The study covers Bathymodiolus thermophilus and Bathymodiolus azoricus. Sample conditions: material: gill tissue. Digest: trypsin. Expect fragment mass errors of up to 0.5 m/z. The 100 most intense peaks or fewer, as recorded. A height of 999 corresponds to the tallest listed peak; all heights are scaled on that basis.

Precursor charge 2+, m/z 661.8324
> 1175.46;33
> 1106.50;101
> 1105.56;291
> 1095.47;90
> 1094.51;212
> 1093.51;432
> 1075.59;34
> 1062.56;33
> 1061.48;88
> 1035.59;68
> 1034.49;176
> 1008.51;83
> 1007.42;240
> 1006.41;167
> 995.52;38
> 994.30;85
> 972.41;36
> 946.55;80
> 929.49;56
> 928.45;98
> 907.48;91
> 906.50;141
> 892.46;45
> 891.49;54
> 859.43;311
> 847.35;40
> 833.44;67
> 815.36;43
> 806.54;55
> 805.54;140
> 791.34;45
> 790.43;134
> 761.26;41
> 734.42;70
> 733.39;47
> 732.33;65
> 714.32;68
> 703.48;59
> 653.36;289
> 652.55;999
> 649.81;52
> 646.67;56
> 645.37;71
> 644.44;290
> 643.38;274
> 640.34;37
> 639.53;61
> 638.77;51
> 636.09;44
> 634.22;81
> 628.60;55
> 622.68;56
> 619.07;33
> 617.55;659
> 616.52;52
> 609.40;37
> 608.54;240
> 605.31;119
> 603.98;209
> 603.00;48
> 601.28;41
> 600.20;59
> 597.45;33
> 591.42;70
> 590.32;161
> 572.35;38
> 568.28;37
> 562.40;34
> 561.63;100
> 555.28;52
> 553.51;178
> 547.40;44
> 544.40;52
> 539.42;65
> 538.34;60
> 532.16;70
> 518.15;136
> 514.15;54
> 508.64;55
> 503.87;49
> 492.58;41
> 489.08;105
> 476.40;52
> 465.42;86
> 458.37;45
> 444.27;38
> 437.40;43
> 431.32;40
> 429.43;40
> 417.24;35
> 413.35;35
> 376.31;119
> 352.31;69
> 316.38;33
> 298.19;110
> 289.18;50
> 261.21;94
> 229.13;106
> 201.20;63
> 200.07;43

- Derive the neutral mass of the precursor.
  The m/z less the proton mass (1.00728), all multiplied by 2, is 1321.650 Da.

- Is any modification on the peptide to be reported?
  Negative.

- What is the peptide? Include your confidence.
  1. KVTFEEATQAQA (99%)

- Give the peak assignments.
  m/z 289.18: y3
m/z 417.24: y4
m/z 458.37: b4-H2O
m/z 476.40: b4
m/z 518.15: y5
m/z 553.51: b10^2
m/z 572.35: y6-NH3
m/z 605.31: b5
m/z 617.55: b11^2
m/z 652.55: parent-H2O^2
m/z 734.42: b6
m/z 805.54: b7
m/z 806.54: b7 13C
m/z 847.35: y8
m/z 906.50: b8
m/z 907.48: b8 13C
m/z 994.30: y9
m/z 1034.49: b9
m/z 1035.59: b9 13C
m/z 1095.47: y10
m/z 1105.56: b10
m/z 1106.50: b10 13C

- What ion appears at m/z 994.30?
  Assignment for m/z 994.30: y9, i.e. the last 9 residues (FEEATQAQA), charge 1+.

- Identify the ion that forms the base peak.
  m/z 652.55 is due to parent-H2O^2, that is, the whole peptide after loss of water.

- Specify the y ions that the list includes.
  y3, y4, y5, y8, y9 and y10.